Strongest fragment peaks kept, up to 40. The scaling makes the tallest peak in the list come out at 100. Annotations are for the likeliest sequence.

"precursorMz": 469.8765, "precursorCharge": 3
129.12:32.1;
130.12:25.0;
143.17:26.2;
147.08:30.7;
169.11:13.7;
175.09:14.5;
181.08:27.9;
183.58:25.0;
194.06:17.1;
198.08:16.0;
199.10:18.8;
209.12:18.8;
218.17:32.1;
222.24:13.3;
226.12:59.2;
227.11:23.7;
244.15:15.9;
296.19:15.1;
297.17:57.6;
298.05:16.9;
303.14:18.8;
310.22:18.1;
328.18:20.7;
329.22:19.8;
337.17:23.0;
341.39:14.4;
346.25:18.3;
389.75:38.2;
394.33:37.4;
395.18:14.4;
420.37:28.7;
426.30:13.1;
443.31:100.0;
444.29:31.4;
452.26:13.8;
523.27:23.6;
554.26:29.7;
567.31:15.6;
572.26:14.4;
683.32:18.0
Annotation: y1+ +K at 147.08, y2+ +A at 218.17, y3+ +Q at 346.25, y4+ +P at 443.31, y4++ at 222.24, y5+ +E at 572.26, y7++ +SQ at 394.33, b2+ +AA at 143.17, y1-H2O+ at 129.12, y4-NH3+ at 426.30, y6-NH3+ at 683.32, b4-H3PO4+ at 297.17, y4+ isotope at 444.29
Proposed sequence: AAAT(+79.97)PESQEPQAK
Match confidence: 0.90
Alternatives: AAATPES(+79.97)QEPQAK, 0.05
PTMs: phosphorylation on T4; Theoretical neutral mass: 1406.6079 Da; Matched intensity: 42%; Bonds covered: 7 of 12; Protein match: MARCKS-related protein (Marcksl1, P28667); Species: Mus musculus; Order not shown by the fragments: A3-E6, S7-Q8

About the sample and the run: The sample was obtained from Mus musculus. Instrument used: Orbitrap Fusion Lumos. MS2 resolution: low (0.5 m/z tolerance).